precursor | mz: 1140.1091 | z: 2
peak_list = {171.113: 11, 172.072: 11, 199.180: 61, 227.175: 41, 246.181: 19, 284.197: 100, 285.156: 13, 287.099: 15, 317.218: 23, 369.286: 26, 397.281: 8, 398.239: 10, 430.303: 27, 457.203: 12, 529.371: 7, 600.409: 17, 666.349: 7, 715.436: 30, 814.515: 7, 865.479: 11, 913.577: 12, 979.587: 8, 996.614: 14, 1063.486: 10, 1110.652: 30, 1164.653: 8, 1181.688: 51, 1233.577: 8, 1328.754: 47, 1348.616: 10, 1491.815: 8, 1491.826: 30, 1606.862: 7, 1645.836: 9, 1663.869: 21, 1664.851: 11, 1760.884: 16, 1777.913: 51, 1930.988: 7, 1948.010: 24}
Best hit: IIGINGDYFANM(+57.02)VVDAVLAVK (50%); else IIGINGD(+57.02)YFANMVVDAVLAVK (10%)
The site of the modification is ambiguous.
Precursor neutral mass: 2278.204 Da
Matched peaks under the best match:
ion	m/z
b3	284.197
a2	199.180
b2	227.175
y7	715.436
y4	430.303
a4	369.286
y3	317.218
y2	246.181
y6	600.409
NGD internal	287.099
GIN internal	285.156
y9	913.577
IG internal	171.113
NG internal	172.072
IGIN internal	398.239
b4	397.281
y5	529.371
b7-NH3	666.349

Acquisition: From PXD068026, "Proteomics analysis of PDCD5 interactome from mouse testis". The sample derives from Mus musculus. Sample details: material: testis; genotype: wild type; extract: PDCD5 immunoprecipitate. The digesting enzyme was trypsin. MS/MS acquired on Q Exactive Plus. Note that fragments of known charge are reported as if singly charged.